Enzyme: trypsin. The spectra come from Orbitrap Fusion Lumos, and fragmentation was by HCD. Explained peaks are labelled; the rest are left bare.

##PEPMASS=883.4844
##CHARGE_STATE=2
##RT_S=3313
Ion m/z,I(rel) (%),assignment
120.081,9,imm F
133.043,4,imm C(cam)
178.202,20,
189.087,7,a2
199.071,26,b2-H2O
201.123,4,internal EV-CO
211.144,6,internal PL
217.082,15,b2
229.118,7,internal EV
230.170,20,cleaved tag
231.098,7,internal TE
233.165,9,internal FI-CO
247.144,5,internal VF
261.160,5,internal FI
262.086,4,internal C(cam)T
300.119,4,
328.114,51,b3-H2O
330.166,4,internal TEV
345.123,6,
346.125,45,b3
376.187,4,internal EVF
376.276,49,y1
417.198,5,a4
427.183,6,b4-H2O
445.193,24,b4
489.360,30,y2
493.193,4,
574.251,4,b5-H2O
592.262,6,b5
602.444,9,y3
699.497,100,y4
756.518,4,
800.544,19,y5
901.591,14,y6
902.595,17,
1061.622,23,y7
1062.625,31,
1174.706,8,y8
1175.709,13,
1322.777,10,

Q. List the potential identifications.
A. DTEVFIC(cam)TTPLLK(tmt)
Confidence: almost certain

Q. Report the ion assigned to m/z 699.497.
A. You are looking at y4 at m/z 699.497, which corresponds to the last 4 residues (PLLK), charge 1+.

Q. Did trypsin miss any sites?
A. There are none.

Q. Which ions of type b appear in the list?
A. b2, b3, b4 and b5.